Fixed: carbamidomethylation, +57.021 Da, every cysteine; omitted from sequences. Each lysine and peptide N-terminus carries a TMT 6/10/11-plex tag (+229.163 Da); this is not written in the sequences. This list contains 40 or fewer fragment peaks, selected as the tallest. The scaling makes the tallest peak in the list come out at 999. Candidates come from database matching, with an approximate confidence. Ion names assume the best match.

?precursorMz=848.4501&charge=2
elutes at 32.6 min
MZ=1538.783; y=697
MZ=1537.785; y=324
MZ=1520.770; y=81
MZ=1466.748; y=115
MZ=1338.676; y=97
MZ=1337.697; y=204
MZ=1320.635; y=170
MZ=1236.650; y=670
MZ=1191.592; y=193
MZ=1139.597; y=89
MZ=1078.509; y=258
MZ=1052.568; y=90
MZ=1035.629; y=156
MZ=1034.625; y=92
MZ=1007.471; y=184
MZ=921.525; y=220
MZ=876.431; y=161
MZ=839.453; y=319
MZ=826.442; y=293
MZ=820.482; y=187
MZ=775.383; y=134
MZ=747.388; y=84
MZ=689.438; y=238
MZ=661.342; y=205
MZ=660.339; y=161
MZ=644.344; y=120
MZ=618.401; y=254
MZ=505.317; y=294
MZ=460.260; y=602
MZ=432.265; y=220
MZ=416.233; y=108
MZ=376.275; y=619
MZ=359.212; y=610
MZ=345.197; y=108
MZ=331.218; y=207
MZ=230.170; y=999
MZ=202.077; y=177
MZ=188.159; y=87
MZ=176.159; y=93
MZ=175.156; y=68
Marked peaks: y1 at 376.275, y2 at 505.317, y3 at 618.401, y4 at 689.438, y5 at 820.482, y6 at 921.525, y7 at 1052.568, y8 at 1139.597, y9 at 1236.650, y10 at 1337.697, b1 at 359.212, b2 at 460.260, b4 at 644.344, b5 at 775.383, b6 at 876.431, b7 at 1007.471, b8 at 1078.509, b9 at 1191.592, b10 at 1320.635, a1 at 331.218, a2 at 432.265, a5 at 747.388, p-H2O++ at 839.453, whole tag at 230.170
Peptide: ETPSMTMALEK
Estimated probability: 0.90
Alternative assignments: -
Monoisotopic mass: 1694.8989 Da; Mass error: -7.8 ppm; Cleavages seen: 10 of 10; Neutral mass: 1694.886 Da

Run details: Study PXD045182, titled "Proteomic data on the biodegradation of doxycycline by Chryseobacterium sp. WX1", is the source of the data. The analysed material came from Chryseobacterium sp. P567. Conditions of this sample: strain: WX1; material: cells; time: 24 h; medium: doxycycline degradation medium. The digestion used trypsin. Mass spectrometer Orbitrap Exploris 480, fragmentation HCD.